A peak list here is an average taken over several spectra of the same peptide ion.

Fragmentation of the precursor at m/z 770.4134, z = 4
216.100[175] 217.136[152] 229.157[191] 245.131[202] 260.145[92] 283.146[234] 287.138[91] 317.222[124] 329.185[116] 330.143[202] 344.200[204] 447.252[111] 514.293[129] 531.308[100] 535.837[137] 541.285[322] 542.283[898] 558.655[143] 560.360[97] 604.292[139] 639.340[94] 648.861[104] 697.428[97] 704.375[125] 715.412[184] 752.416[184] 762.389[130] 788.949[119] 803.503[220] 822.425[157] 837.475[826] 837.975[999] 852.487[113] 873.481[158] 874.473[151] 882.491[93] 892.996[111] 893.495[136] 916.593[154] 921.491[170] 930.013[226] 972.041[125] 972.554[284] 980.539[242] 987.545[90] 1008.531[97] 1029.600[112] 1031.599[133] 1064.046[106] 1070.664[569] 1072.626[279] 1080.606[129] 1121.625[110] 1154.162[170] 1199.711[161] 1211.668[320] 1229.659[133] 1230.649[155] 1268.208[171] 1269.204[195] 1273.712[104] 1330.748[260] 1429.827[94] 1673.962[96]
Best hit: TINSQLDYSLN[Deamidated]SLKVQNQDLGSGKLTLK - favoured; TINSQLDYSLNSLKVQN[Deamidated]QDLGSGKLTLK - outside chance
Protein match: Protein YdgA (ydgA, P77804)
Protein positions: 271-298
Species: Escherichia coli
Fragment annotation (first sequence):
* 803.503 = y8
* 916.593 = y9 +L
* 1031.599 = y10 +D
* 1273.712 = y12 +NQ
* 972.554 = y18(2+)
* 1072.626 = y20(2+) +SL
* 715.412 = y20(3+)
* 1154.162 = y21(2+) +Y
* 1211.668 = y22(2+) +D
* 1268.208 = y23(2+) +L
* 329.185 = b3 +TIN
* 229.157 = y4-NH3(2+)
* 639.340 = b6-H2O
* 1230.649 = b23-NH3(2+)
* 330.143 = internal-NSQ

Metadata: This sample is of Escherichia coli origin. Fragmentation | HCD.